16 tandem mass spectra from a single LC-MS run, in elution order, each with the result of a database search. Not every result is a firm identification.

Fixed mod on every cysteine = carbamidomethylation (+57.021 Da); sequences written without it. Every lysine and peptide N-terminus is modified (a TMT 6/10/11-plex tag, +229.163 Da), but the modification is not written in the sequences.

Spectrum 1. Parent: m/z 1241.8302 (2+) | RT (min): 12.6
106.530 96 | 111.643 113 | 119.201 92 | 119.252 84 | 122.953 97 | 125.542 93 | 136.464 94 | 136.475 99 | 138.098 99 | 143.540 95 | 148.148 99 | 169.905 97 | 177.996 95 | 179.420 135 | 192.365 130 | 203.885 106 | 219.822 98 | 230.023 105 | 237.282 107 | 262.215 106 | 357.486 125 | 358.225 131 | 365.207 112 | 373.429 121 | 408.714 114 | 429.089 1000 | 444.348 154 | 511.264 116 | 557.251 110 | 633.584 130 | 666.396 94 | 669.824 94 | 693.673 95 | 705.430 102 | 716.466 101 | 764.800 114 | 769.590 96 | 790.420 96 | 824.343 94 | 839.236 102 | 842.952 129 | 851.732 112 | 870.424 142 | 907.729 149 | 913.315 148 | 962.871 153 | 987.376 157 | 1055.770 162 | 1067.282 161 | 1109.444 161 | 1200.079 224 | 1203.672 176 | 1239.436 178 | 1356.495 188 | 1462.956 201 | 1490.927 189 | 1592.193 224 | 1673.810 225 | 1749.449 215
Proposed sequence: not identified

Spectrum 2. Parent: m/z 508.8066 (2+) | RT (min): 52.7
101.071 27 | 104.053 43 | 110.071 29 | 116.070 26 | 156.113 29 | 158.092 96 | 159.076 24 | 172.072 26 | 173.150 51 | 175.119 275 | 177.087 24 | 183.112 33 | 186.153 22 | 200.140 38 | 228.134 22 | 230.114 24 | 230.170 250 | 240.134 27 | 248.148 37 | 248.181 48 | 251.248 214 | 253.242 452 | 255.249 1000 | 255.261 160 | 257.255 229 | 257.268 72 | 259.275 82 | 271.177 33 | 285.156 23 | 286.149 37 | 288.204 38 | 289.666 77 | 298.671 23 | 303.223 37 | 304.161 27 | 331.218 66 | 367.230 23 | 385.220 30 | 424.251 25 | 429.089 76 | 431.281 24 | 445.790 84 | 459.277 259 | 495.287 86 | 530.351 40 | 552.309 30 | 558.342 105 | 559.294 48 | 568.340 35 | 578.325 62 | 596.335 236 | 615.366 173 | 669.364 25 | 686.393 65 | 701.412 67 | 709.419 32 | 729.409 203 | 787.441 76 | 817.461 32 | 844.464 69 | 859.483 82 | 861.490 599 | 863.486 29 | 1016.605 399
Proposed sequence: TQVGNLR
Assignment confidence: favoured
Runners-up: none
Peak identities: 101.07: Imm-Q | 158.09: y1-NH3 | 175.12: y1 | 230.17: cleaved tag | 271.18: y2-NH3 | 285.16: int QVG | 288.20: y2 | 303.22: a1 | 331.22: b1 | 385.22: y3-NH3 | 431.28: a2 | 459.28: b2 | 530.35: a3 | 558.34: b3 | 615.37: b4 | 669.36: y6-NH3 | 686.39: y6 | 701.41: a5 | 729.41: b5 | 1016.61: precursor

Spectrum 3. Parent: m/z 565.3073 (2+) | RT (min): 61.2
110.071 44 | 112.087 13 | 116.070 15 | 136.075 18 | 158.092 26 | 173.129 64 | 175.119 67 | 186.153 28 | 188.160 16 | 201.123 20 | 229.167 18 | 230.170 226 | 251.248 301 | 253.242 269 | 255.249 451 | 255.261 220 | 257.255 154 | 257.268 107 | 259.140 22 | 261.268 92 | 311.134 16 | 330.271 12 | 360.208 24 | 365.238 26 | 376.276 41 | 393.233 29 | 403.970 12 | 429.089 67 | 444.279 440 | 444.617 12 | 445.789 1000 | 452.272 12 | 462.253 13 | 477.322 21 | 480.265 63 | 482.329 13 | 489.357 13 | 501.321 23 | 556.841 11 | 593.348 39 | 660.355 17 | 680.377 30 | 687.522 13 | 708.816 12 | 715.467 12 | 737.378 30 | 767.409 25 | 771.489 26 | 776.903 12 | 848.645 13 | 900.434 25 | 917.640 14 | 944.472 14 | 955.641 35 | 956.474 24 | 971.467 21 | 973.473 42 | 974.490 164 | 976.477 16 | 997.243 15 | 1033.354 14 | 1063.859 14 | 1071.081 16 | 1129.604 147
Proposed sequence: YSLSSSTR
Assignment confidence: favoured
Runners-up: none
Peak identities: 112.09: Imm-R-NH3 | 136.08: Imm-Y | 158.09: y1-NH3 | 175.12: y1 | 230.17: cleaved tag | 259.14: y2-NH3 | 365.24: a1 | 393.23: b1 | 452.27: a2 | 462.25: b2-H2O | 480.27: b2 | 593.35: b3 | 680.38: b4 | 737.38: y7 | 767.41: b5 | 1129.60: precursor

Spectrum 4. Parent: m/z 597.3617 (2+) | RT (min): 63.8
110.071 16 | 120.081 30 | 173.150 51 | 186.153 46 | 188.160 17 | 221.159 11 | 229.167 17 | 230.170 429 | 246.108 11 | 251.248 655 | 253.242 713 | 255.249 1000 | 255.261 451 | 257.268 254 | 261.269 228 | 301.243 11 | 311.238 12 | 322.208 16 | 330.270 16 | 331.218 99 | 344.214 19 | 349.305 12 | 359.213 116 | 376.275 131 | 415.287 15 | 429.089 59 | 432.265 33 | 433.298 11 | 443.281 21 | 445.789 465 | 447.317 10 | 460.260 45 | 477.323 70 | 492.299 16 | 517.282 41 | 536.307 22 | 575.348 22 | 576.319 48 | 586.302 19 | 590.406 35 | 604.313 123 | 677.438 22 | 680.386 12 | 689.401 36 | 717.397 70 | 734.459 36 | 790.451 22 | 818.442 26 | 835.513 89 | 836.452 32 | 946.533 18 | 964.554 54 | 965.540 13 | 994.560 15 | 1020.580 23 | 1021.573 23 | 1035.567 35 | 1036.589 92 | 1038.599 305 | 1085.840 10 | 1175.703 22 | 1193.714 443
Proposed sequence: ETGSLTK
Assignment confidence: probable
Runners-up: none
Cleavages seen: 6 of 6
Residues whose order the peaks leave open: none
Peak identities: 230.17: cleaved tag | 331.22: a1 | 359.21: b1 | 376.28: y1 | 432.27: a2 | 460.26: b2 | 477.32: y2 | 517.28: b3 | 576.32: a4 | 586.30: b4-H2O | 590.41: y3 | 604.31: b4 | 677.44: y4 | 689.40: a5 | 717.40: b5 | 734.46: y5 | 790.45: a6 | 818.44: b6 | 835.51: y6 | 1193.71: precursor

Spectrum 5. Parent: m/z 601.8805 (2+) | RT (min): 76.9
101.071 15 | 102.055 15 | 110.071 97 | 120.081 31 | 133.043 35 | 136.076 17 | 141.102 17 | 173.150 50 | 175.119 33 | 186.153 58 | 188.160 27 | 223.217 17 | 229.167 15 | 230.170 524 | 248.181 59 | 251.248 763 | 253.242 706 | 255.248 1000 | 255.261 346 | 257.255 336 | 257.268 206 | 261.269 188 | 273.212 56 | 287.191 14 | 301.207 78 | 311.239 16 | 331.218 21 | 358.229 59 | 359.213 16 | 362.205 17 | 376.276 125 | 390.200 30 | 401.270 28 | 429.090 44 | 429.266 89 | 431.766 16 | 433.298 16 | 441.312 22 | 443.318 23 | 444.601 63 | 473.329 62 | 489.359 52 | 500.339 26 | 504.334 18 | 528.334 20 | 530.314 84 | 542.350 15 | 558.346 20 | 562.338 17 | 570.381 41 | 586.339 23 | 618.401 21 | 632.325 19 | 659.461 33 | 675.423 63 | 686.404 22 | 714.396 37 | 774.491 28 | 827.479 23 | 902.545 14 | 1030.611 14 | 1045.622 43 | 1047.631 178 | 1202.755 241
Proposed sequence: AQVGELK
Assignment confidence: probable
Runners-up: none
Cleavages seen: 6 of 6
Residues whose order the peaks leave open: none
Peak identities: 101.07: Imm-Q | 102.06: Imm-E | 230.17: cleaved tag | 273.21: a1 | 301.21: b1 | 376.28: y1 | 401.27: a2 | 429.27: b2 | 489.36: y2 | 500.34: a3 | 528.33: b3 | 618.40: y3 | 675.42: y4 | 686.40: a5 | 714.40: b5 | 774.49: y5 | 827.48: b6 | 902.55: y6 | 1202.76: precursor

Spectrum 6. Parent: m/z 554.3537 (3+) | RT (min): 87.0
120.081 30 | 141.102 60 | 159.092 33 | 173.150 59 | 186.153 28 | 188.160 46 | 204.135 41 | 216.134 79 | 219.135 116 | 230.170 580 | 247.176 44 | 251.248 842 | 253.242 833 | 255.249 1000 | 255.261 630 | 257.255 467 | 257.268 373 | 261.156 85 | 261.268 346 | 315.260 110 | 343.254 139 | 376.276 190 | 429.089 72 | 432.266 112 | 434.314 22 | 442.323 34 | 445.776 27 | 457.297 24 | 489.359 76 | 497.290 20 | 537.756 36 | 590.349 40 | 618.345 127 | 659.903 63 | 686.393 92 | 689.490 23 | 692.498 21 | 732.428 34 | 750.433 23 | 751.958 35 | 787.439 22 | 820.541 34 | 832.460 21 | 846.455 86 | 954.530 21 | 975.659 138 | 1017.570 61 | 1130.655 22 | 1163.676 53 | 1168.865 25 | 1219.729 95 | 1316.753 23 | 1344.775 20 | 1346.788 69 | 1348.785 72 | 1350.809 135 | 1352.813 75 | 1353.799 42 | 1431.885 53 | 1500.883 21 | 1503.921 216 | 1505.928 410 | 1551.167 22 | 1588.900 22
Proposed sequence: IVEDEKLK
Assignment confidence: favoured
Runners-up: none
Peak identities: 230.17: cleaved tag | 315.26: a1 | 343.25: b1 | 376.28: y1 | 442.32: b2 | 489.36: y2 | 659.90: y7^2+ | 686.39: b4 | 975.66: y4 | 1219.73: y6

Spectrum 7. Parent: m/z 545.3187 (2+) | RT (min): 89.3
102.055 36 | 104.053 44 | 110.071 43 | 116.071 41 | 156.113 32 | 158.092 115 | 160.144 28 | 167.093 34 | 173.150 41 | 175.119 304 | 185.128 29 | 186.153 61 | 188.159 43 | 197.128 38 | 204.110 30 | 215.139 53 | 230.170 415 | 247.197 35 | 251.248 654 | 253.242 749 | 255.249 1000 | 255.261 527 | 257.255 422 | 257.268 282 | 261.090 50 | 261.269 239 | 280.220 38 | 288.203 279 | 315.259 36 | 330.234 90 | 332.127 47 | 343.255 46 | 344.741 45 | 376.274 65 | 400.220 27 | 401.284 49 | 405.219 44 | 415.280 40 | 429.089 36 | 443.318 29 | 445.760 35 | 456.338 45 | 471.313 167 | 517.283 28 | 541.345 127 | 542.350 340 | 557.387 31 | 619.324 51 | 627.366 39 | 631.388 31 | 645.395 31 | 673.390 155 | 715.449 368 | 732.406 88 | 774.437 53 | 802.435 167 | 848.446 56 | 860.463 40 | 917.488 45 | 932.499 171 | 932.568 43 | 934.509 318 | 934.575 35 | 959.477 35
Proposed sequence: QLAMEIR
Assignment confidence: favoured
Runners-up: none
Peak identities: 102.06: Imm-E | 104.05: Imm-M | 158.09: y1-NH3 | 175.12: y1 | 230.17: cleaved tag | 288.20: y2 | 330.23: a1 | 332.13: int AME | 400.22: y3-NH3 | 443.32: a2 | 471.31: b2 | 542.35: b3 | 619.32: y5 | 645.40: a4 | 673.39: b4 | 732.41: y6 | 774.44: a5 | 802.44: b5

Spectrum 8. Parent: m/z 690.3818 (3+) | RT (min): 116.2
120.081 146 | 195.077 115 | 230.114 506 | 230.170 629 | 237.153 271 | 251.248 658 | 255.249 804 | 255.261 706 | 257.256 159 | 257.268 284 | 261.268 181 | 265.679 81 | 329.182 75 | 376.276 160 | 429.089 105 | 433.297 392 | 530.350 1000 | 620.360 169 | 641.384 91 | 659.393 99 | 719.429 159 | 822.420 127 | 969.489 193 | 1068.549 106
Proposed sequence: unassigned

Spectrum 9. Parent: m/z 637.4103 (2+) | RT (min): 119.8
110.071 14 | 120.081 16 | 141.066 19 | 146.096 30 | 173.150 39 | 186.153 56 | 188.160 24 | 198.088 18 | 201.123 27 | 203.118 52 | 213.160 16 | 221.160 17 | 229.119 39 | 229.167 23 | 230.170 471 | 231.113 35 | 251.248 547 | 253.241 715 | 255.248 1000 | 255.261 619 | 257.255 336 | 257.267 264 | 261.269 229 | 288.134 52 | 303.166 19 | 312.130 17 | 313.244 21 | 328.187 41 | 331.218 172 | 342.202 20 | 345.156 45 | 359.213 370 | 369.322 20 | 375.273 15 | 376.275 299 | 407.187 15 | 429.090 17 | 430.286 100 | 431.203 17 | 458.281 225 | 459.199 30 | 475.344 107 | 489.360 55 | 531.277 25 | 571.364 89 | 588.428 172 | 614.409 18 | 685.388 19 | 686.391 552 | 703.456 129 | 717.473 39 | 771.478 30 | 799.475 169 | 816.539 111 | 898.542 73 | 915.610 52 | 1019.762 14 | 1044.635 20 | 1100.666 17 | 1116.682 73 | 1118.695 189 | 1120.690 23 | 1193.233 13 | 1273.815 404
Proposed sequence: EVIDLVK
Assignment confidence: probable
Runners-up: none
Cleavages seen: 6 of 6
Residues whose order the peaks leave open: none
Peak identities: 230.17: cleaved tag | 328.19: int VID | 331.22: a1 | 342.20: int IDL | 359.21: b1 | 376.28: y1 | 430.29: a2 | 458.28: b2 | 475.34: y2 | 571.36: b3 | 588.43: y3 | 686.39: b4 | 703.46: y4 | 771.48: a5 | 799.48: b5 | 816.54: y5 | 898.54: b6 | 915.61: y6 | 1273.82: precursor

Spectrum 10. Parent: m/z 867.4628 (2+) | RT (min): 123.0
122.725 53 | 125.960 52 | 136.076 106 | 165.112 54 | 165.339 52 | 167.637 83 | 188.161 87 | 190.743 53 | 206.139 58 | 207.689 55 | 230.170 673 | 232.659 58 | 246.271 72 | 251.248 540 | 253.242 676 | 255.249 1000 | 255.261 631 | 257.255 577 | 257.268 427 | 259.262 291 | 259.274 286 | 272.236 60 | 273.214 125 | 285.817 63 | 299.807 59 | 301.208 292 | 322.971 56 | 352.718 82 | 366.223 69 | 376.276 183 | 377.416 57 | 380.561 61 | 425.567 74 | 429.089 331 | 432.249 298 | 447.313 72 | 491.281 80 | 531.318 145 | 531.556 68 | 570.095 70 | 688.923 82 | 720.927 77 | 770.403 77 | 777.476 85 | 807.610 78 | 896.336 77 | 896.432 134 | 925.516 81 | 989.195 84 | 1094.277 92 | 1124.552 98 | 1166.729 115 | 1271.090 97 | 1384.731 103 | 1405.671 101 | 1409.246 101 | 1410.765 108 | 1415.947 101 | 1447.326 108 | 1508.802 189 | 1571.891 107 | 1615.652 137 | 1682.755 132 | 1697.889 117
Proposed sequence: unknown

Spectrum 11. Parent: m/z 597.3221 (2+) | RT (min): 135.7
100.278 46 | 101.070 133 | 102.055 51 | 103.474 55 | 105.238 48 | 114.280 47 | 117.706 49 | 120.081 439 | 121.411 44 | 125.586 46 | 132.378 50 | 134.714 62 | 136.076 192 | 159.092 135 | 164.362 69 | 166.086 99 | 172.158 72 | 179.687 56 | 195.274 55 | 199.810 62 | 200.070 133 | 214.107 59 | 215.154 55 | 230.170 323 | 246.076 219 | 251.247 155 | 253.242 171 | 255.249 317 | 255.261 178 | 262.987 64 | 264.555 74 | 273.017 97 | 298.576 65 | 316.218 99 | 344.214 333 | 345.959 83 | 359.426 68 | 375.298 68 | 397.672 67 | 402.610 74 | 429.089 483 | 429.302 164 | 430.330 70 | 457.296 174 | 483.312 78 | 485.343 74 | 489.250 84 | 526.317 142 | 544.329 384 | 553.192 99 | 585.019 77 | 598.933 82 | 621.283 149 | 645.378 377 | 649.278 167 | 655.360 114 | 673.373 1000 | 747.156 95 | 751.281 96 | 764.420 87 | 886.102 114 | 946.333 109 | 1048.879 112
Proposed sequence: NISELQNF
Assignment confidence: uncertain
Runners-up: none
Peak identities: 101.07: Imm-Q | 102.06: Imm-E | 120.08: Imm-F | 166.09: y1 | 230.17: cleaved tag | 316.22: a1 | 344.21: b1 | 429.30: a2 | 457.30: b2 | 526.32: b3-H2O | 544.33: b3 | 645.38: a4 | 655.36: b4-H2O | 673.37: b4

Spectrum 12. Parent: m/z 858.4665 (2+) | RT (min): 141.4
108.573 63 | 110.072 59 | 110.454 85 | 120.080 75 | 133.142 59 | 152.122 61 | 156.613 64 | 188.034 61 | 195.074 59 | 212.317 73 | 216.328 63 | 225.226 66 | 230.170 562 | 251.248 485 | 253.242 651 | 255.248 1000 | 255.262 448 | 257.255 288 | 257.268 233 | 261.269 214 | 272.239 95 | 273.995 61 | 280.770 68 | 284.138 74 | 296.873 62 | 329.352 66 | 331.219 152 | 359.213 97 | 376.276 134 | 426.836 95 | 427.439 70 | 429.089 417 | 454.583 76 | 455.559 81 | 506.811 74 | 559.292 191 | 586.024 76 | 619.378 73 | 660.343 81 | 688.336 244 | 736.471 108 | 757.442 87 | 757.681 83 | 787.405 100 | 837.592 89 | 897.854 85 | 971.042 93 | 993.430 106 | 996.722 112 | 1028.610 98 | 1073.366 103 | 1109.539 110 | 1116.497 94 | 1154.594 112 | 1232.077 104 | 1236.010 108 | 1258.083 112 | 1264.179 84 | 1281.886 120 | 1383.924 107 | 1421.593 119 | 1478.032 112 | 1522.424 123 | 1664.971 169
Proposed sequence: EAEEVATFFSK
Assignment confidence: favoured
Runners-up: none
Peak identities: 120.08: Imm-F | 230.17: cleaved tag | 331.22: a1 | 359.21: b1 | 376.28: y1 | 559.29: b3 | 660.34: a4 | 688.34: b4 | 757.44: y4 | 787.41: b5

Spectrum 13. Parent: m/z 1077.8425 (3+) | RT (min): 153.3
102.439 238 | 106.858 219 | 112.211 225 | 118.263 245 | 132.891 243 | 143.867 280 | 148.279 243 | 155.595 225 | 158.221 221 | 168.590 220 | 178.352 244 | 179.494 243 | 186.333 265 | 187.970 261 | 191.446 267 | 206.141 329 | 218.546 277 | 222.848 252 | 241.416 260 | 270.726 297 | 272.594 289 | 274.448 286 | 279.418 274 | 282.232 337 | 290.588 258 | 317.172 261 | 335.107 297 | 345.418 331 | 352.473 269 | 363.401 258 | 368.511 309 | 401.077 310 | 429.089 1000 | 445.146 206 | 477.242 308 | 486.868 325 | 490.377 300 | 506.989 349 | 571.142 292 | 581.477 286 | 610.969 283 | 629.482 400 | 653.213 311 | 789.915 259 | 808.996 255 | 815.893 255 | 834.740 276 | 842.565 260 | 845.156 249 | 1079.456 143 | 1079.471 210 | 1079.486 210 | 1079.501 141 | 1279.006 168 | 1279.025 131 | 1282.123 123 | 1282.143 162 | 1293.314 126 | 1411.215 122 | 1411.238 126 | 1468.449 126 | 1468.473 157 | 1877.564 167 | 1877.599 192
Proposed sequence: none found

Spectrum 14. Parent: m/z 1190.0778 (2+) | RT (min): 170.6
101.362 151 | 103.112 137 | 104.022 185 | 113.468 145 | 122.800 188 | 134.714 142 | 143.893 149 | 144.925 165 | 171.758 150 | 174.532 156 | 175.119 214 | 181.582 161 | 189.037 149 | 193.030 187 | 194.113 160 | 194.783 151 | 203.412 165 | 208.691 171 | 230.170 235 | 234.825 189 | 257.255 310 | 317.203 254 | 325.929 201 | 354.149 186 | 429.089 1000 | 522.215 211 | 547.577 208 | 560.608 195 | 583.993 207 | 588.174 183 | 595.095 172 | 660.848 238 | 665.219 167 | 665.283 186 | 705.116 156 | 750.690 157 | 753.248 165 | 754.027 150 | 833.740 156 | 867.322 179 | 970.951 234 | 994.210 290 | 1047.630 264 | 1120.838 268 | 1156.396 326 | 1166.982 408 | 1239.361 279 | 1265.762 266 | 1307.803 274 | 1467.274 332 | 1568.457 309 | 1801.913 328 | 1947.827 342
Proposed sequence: unknown

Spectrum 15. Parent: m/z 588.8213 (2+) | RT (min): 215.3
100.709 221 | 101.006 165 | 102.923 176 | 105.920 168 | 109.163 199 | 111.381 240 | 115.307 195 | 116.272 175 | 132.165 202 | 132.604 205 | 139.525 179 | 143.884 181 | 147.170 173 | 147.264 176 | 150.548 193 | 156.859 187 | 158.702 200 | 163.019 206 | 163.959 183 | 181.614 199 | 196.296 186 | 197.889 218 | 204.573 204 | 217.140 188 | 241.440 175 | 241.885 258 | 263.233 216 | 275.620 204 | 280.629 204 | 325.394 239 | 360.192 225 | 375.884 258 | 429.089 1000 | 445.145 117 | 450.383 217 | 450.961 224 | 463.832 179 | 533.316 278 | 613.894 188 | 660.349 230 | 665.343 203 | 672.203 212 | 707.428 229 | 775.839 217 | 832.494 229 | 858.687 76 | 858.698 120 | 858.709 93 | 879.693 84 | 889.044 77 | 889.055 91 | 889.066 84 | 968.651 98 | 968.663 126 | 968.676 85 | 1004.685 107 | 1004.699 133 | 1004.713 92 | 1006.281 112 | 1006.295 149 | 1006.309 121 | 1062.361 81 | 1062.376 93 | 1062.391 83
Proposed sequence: unidentified

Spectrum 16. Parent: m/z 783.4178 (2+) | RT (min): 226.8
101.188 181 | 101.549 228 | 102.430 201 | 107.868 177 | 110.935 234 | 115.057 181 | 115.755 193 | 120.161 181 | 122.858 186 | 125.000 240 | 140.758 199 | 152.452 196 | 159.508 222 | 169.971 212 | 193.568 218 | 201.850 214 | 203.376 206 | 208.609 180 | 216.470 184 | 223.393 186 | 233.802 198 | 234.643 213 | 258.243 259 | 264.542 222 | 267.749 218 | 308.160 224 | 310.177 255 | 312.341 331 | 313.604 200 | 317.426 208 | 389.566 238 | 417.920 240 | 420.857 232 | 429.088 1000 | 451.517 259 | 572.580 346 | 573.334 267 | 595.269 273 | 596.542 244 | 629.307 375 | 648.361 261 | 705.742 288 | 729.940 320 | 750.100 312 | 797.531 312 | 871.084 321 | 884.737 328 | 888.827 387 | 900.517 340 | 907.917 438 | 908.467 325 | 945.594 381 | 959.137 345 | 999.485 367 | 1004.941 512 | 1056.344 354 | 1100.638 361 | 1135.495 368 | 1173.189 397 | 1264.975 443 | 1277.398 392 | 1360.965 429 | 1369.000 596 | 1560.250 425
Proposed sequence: no reliable match

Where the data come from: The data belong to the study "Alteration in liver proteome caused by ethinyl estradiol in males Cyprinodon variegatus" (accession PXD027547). The sample originates from Cyprinodon variegatus. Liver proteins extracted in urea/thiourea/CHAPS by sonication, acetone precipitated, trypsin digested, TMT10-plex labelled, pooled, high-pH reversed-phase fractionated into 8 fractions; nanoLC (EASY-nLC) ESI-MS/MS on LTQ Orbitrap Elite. The sample: run type: fraction series; material: liver; sex: male; TMT mix: 5 ethinyl estradiol 100 ng/L pools and 5 solvent control (DMSO) pools; time: 7 days exposure. The protein sample was treated with trypsin for digestion. These spectra were measured on LTQ Orbitrap Elite.